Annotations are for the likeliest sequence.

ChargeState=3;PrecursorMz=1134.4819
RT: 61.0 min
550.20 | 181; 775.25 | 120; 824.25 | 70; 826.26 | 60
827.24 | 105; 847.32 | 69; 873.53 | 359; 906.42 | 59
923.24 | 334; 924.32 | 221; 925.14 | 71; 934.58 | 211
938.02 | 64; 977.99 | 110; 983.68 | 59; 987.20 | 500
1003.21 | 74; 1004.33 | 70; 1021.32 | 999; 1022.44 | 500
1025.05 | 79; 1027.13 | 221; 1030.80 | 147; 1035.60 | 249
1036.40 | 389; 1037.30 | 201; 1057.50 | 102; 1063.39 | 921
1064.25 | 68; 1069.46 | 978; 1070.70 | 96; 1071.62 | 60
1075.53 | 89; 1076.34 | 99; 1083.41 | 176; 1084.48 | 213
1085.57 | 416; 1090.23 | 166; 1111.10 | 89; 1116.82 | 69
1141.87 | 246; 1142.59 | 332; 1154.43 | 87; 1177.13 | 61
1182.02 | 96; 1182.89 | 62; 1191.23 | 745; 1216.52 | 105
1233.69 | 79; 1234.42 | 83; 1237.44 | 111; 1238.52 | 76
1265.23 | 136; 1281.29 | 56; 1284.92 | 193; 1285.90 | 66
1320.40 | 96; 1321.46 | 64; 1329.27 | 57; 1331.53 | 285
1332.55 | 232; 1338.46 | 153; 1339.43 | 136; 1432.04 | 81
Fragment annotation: 550.20 = b4-H3PO4 | 775.25 = b6-H3PO4 or b13-H3PO4++ | 826.26 = y8-H3PO4 | 827.24 = y7 | 873.53 = b6 | 906.42 = y8-H2O | 923.24 = y9-H3PO4 | 934.58 = y17-H3PO4++ or y16++ | 983.68 = y17++ | 987.20 = b16-H3PO4++ | 1021.32 = y9 | 1022.44 = y9 iso1 | 1025.05 = y18-H3PO4++ | 1027.13 = b16-H2O++ | 1035.60 = b17-H3PO4++ | 1036.40 = b16++ | 1075.53 = y19-H3PO4++ or b17-H2O++ | 1083.41 = b8 | 1084.48 = b17++ | 1111.10 = y20-H3PO4++ | 1141.87 = b19-H3PO4++ | 1154.43 = b9 | 1182.02 = b19-H2O++ | 1191.23 = b19++ | 1216.52 = y21++ or y11-H2O | 1233.69 = y12-H3PO4 | 1234.42 = y11 | 1237.44 = b10-H2O | 1265.23 = y22++ | 1331.53 = y12 or b22++ | 1338.46 = b11-H3PO4 | 1339.43 = b11-H3PO4 iso1 | 1432.04 = b24++
Putative peptide: (+229.16)-HGGS(+79.97)PQPLATT(+79.97)PLS(+79.97)QEPVNPPSEAS(+79.97)PTR
Probability: 60%
Runners-up: (+229.16)-HGGS(+79.97)PQPLAT(+79.97)TPLS(+79.97)QEPVNPPSEAS(+79.97)PTR (10%); (+229.16)-HGGS(+79.97)PQPLAT(+79.97)T(+79.97)PLSQEPVNPPSEAS(+79.97)PTR (10%); (+229.16)-HGGS(+79.97)PQPLATT(+79.97)PLS(+79.97)QEPVNPPSEASPT(+79.97)R (5%)
The doubt is over which residue is modified.
Taxon: Homo sapiens
Measured neutral mass: 3400.424 Da

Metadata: The biological source of the sample is Homo sapiens. Sample conditions: strain: HEK293T; material: cells; extract: phosphopeptide enrichment (Fe-NTA); fraction: 2. Protease for the digest: trypsin. The measurements used Orbitrap Fusion Lumos as the mass spectrometer and CID for fragmentation. Low-resolution MS/MS; allow 0.5 m/z on fragment masses.